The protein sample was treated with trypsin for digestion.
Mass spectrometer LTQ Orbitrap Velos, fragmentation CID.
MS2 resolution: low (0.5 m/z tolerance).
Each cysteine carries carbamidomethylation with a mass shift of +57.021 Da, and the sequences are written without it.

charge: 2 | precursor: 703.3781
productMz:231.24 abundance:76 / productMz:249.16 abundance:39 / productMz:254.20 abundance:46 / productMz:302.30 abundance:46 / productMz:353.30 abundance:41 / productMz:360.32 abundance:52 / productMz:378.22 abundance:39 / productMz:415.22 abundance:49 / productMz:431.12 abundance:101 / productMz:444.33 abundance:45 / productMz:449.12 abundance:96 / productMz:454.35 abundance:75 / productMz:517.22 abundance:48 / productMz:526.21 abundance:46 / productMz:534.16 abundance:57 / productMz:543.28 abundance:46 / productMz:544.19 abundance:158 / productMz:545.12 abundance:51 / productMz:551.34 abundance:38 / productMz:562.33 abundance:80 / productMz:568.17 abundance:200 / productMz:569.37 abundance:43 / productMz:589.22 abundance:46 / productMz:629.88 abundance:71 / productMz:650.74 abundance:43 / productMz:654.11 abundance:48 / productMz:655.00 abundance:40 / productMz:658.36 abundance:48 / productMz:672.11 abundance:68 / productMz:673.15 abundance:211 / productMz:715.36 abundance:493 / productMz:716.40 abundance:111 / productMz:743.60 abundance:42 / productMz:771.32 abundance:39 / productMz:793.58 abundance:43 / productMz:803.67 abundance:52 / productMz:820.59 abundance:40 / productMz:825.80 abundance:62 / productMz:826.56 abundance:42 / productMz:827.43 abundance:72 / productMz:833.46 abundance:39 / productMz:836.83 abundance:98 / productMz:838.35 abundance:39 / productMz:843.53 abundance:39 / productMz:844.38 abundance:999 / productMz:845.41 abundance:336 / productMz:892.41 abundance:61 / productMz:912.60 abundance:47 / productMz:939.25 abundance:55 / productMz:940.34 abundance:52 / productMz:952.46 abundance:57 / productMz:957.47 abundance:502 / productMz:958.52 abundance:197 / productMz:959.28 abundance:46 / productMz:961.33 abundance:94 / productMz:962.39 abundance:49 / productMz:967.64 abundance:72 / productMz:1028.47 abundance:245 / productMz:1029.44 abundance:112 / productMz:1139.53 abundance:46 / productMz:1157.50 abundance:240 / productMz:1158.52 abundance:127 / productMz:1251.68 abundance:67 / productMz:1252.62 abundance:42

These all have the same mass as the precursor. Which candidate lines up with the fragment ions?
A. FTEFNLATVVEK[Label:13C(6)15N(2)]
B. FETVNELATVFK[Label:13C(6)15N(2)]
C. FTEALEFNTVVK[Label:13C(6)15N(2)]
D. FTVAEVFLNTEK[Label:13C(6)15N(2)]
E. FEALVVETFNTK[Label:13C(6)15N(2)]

Answer: C

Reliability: 0.99
Explained peaks: 254.20 (y2), 353.30 (y3), 454.35 (y4), 568.17 (y5), 715.36 (y6), 844.38 (y7), 957.47 (y8), 1028.47 (y9), 1157.50 (y10), 629.88 (y11(2+)), 249.16 (b2), 378.22 (b3), 449.12 (b4), 562.33 (b5), 838.35 (b7), 952.46 (b8), 1251.68 (b11), 551.34 (y5-NH3), 827.43 (y7-NH3), 1139.53 (y10-H2O), 431.12 (b4-H2O), 544.19 (b5-H2O), 673.15 (b6-H2O), 534.16 (a5), 545.12 (b5-H2O 13C), 569.37 (y5 13C), 716.40 (y6 13C), 845.41 (y7 13C), 958.52 (y8 13C), 1029.44 (y9 13C), 1158.52 (y10 13C), 1252.62 (b11 13C)